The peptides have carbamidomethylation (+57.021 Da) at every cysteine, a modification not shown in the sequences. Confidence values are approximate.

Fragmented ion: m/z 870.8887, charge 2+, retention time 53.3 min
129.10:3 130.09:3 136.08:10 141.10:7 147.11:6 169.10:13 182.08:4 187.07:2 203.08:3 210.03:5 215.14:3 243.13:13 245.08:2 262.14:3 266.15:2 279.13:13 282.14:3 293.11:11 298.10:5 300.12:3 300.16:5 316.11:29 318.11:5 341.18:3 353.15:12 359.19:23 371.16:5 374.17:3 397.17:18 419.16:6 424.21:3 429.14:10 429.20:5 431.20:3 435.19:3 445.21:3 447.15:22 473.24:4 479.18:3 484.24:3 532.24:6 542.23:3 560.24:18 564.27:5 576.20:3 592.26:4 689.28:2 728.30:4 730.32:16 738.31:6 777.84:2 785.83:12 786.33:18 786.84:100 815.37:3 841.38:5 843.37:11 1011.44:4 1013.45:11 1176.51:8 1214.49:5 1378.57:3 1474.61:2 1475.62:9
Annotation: y1 = 147.11, y2 = 262.14, y3 = 359.19, y4 = 473.24, y6 = 730.32, y8 = 1013.45, y9 = 1176.51, y11 = 1378.57, y12 = 1475.62, y12++ = 738.31, y13++ = 786.84, b2 = 169.10, b3 = 266.15, y1-H2O = 129.10, y1-NH3 = 130.09, y3-H2O = 341.18, y13-H2O++ = 777.84, a2 = 141.10, internal-PPS = 282.14, internal-PSD = 300.12, internal-PPSD = 397.17, internal-PPSDY = 560.24, immonium Y = 136.08
Assignment: PAPPSDYPWPCNPDK
Certainty: high
Runners-up: n/a
Modified residues: only the fixed ones
Molecular formula: C79H109N19O24S
Precursor mass error: +0.9 ppm
Bonds covered: 10 of 14
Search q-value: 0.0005
Organism: Porites lobata
Order not shown by the fragments: P1-A2, S5-D6, P8-W9, P10-C11

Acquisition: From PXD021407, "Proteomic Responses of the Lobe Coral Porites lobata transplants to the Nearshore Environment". The sample comes from Porites lobata. Sample details: material: coral fragment; extract: host S9 post-mitochondrial protein fraction, tryptic digest. Cleaved with trypsin. Mass spectrometer: Q Exactive. Fragmentation method: HCD.